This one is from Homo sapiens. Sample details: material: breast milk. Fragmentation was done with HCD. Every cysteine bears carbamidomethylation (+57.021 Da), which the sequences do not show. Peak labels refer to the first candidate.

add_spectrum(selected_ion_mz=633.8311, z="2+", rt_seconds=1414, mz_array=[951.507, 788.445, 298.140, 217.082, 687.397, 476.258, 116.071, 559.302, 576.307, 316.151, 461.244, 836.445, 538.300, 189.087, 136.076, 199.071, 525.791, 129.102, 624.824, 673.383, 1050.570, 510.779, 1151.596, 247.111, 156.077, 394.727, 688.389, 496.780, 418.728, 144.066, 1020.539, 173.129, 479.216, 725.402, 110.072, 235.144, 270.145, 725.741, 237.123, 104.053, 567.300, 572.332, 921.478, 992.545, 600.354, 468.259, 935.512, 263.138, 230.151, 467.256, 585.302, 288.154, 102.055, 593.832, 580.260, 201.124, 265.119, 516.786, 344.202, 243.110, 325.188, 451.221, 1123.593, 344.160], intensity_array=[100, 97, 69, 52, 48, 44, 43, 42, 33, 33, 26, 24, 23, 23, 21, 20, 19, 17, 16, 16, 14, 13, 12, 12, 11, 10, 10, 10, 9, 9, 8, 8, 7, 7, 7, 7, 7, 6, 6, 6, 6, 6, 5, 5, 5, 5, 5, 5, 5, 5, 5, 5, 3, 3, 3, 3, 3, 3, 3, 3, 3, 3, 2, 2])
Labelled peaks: 116.07 (y1), 247.11 (y2), 559.30 (y5), 687.40 (y6), 344.20 (y6++), 788.45 (y7), 394.73 (y7++), 951.51 (y8), 476.26 (y8++), 1050.57 (y9), 525.79 (y9++), 217.08 (b2), 316.15 (b3), 479.22 (b4), 580.26 (b5), 921.48 (b8), 461.24 (b8++), 1020.54 (b9), 510.78 (b9++), 1151.60 (b10), 467.26 (y8-H2O++), 516.79 (y9-H2O++), 199.07 (b2-H2O), 298.14 (b3-H2O), 189.09 (a2), 288.15 (a3), 451.22 (a4), 1123.59 (a10), 624.82 (precursor-H2O++), 173.13 (internal TV-CO), 201.12 (internal TV), 230.15 (internal TK), 235.14 (internal VY-CO), 237.12 (internal YT-CO), 263.14 (internal VY), 265.12 (internal YT), 104.05 (imm. M), 136.08 (imm. Y)
Potential peptides:
1) DTVYTKGRVMP, near certain
Modified residues: none; Formula: C55H91N15O17S; Theoretical neutral mass: 1265.6438 Da; Precursor error: +3.0 ppm; Intensity explained: 77%; Cleavages seen: 8 of 10; Source protein: Beta-casein (CSN2, P05814); Position in protein: 106-116; Organism: Homo sapiens; Precursor neutral mass: 1265.648 Da; Order not fixed by the main ion series: D1-T2, G7-R8